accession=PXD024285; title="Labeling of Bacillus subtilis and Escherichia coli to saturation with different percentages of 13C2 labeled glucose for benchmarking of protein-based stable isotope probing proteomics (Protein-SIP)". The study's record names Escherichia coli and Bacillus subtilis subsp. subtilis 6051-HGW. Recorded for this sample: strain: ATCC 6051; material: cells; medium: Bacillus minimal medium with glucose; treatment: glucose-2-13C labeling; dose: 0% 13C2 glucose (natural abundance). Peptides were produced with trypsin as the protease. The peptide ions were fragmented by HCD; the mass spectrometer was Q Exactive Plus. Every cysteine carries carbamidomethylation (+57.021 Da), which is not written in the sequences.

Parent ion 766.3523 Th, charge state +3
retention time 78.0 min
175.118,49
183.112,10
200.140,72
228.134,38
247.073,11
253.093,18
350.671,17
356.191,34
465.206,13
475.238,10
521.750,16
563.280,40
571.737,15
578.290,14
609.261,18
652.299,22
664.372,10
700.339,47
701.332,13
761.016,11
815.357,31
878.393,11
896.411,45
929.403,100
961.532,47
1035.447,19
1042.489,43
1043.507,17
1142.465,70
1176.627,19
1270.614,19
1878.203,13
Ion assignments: y8+ at 929.403, a2+ at 200.140, b10+ at 1142.465, y1+ at 175.118, y6+ at 700.339, b8+ at 896.411, y9+ at 1042.489, y5+ at 563.280, b2+ at 228.134, y7+ at 815.357, y17+++ at 652.299, y11+ at 1270.614, y18++ at 1035.447, b5+ at 609.261, int(DH) at 253.093, y6++ at 350.671, y9++ at 521.750, b10++ at 571.737, y10++ at 578.290, y12++ at 701.332, y8++ at 465.206, b8-H2O+ at 878.393, int(MD) at 247.073
Suggested sequence: NLDHESSLMDIINDHSSVDR
P(correct): 99%
Modified residues: none
Formula: C93H149N29O37S
Matched intensity: 81%
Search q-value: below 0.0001
Protein: Heme-based aerotactic transducer HemAT (hemAT, O07621)
Residues: 72-91
Stretches of unproven order: N1-L2, H4-E5, S6-L8, S16-D19